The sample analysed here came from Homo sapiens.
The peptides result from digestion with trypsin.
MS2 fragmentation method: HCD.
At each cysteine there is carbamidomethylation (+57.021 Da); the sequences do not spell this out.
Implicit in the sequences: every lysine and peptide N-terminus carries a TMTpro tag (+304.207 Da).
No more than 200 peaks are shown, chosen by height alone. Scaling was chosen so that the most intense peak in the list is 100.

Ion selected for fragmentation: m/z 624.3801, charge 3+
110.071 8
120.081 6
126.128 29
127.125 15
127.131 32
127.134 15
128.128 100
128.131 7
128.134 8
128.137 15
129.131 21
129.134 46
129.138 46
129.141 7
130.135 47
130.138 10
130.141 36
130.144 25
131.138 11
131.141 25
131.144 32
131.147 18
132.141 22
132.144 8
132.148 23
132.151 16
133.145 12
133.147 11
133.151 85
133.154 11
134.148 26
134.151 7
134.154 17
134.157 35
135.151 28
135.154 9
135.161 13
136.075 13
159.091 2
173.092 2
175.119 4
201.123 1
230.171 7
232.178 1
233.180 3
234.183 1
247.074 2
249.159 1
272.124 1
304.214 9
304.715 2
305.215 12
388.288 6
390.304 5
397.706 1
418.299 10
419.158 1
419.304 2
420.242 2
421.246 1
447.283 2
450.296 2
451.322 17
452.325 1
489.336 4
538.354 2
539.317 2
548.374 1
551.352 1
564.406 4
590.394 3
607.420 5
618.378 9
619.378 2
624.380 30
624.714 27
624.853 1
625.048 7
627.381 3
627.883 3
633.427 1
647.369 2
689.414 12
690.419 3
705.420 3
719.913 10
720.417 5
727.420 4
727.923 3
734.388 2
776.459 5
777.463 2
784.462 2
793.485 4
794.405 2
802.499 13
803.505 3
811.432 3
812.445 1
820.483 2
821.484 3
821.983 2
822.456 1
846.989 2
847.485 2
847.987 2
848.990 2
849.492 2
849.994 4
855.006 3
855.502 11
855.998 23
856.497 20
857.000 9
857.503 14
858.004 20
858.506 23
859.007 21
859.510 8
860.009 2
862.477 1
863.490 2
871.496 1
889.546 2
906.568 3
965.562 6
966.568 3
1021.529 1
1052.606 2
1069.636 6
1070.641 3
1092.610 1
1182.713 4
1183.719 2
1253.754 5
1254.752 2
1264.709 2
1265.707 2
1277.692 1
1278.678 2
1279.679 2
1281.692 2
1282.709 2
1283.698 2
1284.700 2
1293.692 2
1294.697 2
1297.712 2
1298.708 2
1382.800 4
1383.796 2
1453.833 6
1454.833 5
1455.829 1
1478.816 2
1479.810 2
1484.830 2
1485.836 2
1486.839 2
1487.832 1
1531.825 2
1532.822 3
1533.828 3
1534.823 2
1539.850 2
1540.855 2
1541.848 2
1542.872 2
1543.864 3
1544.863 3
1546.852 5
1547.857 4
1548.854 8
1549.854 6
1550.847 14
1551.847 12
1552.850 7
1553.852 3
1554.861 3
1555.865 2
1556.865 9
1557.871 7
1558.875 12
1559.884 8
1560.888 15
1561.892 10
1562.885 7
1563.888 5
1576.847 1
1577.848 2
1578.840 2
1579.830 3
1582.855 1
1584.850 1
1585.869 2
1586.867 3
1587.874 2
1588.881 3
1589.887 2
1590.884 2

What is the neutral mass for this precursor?
1870.118 Da, from (m/z − 1.00728) × 3.

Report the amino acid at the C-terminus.
Lysine (K).

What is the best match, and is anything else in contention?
{"LAEALYIADRK": "very high"}

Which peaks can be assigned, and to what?
126.13 tag reporter, 127.13 tag reporter, 127.13 tag reporter, 127.13 tag reporter, 128.13 tag reporter, 128.13 tag reporter, 128.13 tag reporter, 128.14 tag reporter, 129.13 tag reporter, 129.13 tag reporter, 129.14 tag reporter, 129.14 tag reporter, 130.14 tag reporter, 130.14 tag reporter, 130.14 tag reporter, 130.14 tag reporter, 131.14 tag reporter, 131.14 tag reporter, 131.14 tag reporter, 131.15 tag reporter, 132.14 tag reporter, 132.14 tag reporter, 132.15 tag reporter, 132.15 tag reporter, 133.15 tag reporter, 133.15 tag reporter, 133.15 tag reporter, 133.15 tag reporter, 134.15 tag reporter, 134.15 tag reporter, 134.15 tag reporter, 134.16 tag reporter, 135.15 tag reporter, 135.15 tag reporter, 135.16 tag reporter, 136.08 Imm-Y, 272.12 internal AEA, 304.21 y2++, 304.72 y2++ 13C, 305.22 intact tag, 390.30 a1+, 418.30 b1+, 419.30 b1+ 13C, 451.32 y1+, 452.33 y1+ 13C, 489.34 b2+, 607.42 y2+, 618.38 b3+, 619.38 b3+ 13C, 624.38 prec+++, 624.71 prec+++ 13C, 625.05 prec+++ 13C2, 627.38 y8++, 627.88 y8++ 13C, 689.41 b4+, 690.42 b4+ 13C, 705.42 y3-NH3+, 727.42 y10++, 727.92 y10++ 13C, 776.46 y4-NH3+, 777.46 y4-NH3+ 13C, 793.49 y4+, 802.50 b5+, 803.51 b5+ 13C, 889.55 y5-NH3+, 906.57 y5+, 965.56 b6+, 966.57 b6+ 13C, 1052.61 y6-NH3+, 1069.64 y6+, 1070.64 y6+ 13C, 1182.71 y7+, 1183.72 y7+ 13C, 1253.75 y8+, 1254.75 y8+ 13C, 1264.71 b9+, 1265.71 b9+ 13C, 1382.80 y9+, 1383.80 y9+ 13C, 1453.83 y10+, 1454.83 y10+ 13C, 1455.83 y10+ 13C2

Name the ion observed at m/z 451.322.
The ion at m/z 451.322 is y1+, corresponding to the last residue (K), charge 1+.

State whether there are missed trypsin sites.
Number missed: 1, directly after R10.

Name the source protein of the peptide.
SNW domain-containing protein 1 (SNW1, Q13573), residues 287 to 297.